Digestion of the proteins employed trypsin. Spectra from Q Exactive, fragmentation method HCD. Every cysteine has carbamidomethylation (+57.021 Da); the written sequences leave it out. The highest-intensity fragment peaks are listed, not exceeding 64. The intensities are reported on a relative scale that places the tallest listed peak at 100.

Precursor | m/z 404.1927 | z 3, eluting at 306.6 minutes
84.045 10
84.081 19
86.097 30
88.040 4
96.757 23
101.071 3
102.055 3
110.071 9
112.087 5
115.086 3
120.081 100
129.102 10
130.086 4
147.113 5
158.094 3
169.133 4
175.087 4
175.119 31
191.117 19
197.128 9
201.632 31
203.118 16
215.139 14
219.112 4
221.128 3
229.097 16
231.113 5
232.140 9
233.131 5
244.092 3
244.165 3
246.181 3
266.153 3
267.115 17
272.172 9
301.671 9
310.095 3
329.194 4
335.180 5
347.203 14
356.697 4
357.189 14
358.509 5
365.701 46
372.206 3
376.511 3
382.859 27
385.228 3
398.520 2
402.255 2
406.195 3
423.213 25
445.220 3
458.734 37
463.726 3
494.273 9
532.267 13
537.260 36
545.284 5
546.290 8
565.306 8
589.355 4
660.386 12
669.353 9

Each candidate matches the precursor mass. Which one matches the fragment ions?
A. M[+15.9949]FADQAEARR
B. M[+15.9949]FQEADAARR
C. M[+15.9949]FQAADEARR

Choice A, M[+15.9949]FADQAEARR. Match counts for b and y ions: 9 for A, 5 for B and 6 for C.

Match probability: 99%
Peak identities: y1 (175.119), y3 (402.255), y3++ (201.632), y4++ (266.153), y5++ (301.671), y6++ (365.701), y7++ (423.213), y8++ (458.734), y9++ (532.267), y1-NH3 (158.094), y3-NH3 (385.228), y6-H2O++ (356.697), y6-NH3++ (357.189), b2-CH4SO (231.113), a2 (267.115), p-CH4SO+++ (382.859), p-NH3+++ (398.520), internal FA-CO (191.117), internal FA (219.112), internal DQ (244.092), imm E-H2O (84.045), imm D (88.040), imm Q (101.071), imm E (102.055), imm R-NH3 (112.087), imm F (120.081)